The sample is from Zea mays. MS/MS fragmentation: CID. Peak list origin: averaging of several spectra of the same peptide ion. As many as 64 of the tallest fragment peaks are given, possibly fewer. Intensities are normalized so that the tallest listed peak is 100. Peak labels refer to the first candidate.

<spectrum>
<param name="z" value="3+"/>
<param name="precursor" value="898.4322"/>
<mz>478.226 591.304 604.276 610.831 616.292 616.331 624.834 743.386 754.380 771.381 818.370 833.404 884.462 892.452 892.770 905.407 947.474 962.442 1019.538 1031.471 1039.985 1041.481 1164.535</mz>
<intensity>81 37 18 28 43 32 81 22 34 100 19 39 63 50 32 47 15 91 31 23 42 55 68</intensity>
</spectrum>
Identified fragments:
  478.226 y4+
  591.304 y5+
  743.386 a8+
  771.381 b8+
  884.462 b9+
  905.407 y16++
  947.474 y8+
  1031.471 y19-NH3++
  1039.985 y19++
Best match: EDGSLIGVLSTDQSQTDNELLEMAK
Confidence: high, 90%
PTMs: none | Explained intensity: 41%